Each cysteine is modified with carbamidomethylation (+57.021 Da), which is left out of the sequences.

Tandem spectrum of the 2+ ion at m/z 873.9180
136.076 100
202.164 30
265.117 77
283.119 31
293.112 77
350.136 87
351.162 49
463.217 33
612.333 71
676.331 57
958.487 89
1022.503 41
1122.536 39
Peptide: YEGYLVSTGTPLDGM(ox)K
Reliability: 60%
Labelled peaks:
m/z 136.076: imm. Y
m/z 265.117: a2+
m/z 293.112: b2+
m/z 350.136: b3+
m/z 463.217: internal EGYL
m/z 612.333: y6-CH4SO+
m/z 676.331: y6+
m/z 958.487: y10-CH4SO+

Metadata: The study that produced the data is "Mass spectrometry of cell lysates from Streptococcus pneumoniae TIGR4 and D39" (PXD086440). Organisms in this study: Streptococcus pneumoniae TIGR4 and Streptococcus pneumoniae D39. Filtered lysates separated on Superdex 75 SEC; fractions 4-5 concentrated (10 kDa cutoff), run on 12% SDS-PAGE, Coomassie-stained bands excised and trypsin-digested; LC-MS/MS on Q Exactive HF. Sample conditions: strain: TIGR4; genotype: wild type; material: cell lysate; extract: size-exclusion fractions 4-5, >10 kDa, SDS-PAGE band. The digesting enzyme was trypsin. Spectra from Q Exactive HF.